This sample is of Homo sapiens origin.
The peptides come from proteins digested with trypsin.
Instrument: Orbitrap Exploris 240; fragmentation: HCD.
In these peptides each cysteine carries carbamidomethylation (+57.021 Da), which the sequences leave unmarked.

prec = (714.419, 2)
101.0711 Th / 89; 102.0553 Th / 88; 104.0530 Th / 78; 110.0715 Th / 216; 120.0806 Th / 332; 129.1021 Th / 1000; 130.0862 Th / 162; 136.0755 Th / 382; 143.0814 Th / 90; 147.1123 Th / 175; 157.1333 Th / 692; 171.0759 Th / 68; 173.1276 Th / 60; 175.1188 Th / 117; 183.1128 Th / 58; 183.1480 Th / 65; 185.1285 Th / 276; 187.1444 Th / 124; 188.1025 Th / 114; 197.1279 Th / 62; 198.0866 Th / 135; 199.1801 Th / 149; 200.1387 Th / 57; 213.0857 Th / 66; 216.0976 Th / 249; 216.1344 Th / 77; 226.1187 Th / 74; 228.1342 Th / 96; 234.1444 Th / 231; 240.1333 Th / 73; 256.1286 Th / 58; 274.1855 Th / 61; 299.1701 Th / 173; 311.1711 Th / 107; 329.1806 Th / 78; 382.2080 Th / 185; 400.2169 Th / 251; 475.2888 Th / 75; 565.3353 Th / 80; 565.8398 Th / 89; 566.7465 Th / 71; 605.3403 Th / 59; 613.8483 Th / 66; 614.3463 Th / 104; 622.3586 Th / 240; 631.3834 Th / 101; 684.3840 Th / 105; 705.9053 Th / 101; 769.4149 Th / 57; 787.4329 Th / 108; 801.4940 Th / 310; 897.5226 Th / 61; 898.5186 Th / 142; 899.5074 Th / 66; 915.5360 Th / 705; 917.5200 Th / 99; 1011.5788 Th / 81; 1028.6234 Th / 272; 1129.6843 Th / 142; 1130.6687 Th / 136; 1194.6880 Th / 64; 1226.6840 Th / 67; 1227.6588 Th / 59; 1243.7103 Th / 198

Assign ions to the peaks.
y1+ +K	147.1123
y2+ +S	234.1444
y4+ +LQ	475.2888
y5+ +R	631.3834
y7+ +GL	801.4940
y8+ +N	915.5360
y9+ +L	1028.6234
y10+ +T	1129.6843
y10++	565.3353
y11+ +N	1243.7103
y11++	622.3586
b2+ +AI	185.1285
b3+ +N	299.1701
b4+ +T	400.2169
b11+	1194.6880
y1-H2O+	129.1021
y1-NH3+	130.0862
y2-H2O+	216.1344
y8-H2O+	897.5226
y8-NH3+	898.5186
y9-NH3+	1011.5788
y11-NH3+	1226.6840
y11-NH3++	613.8483
b4-H2O+	382.2080
a2+	157.1333
parent-NH3++	705.9053
internal-NT-CO	188.1025
internal-NT-H2O	198.0866
internal-IN-CO	200.1387
internal-NT	216.0976
internal-IN	228.1342
internal-INT-H2O	311.1711
internal-INT	329.1806
imm Q	101.0711
y10++ isotope	565.8398

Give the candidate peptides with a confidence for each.
AINTLNGLRLQSK
Reliability: 99%
Lower-ranked matches: none found

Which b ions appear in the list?
b2, b3, b4 and b11.

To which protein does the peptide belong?
ELAV-like protein 1 (ELAVL1, Q15717), residues 77 to 89.

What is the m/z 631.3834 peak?
That's y5+ at m/z 631.3834, in other words the last 5 residues (RLQSK), charge 1+.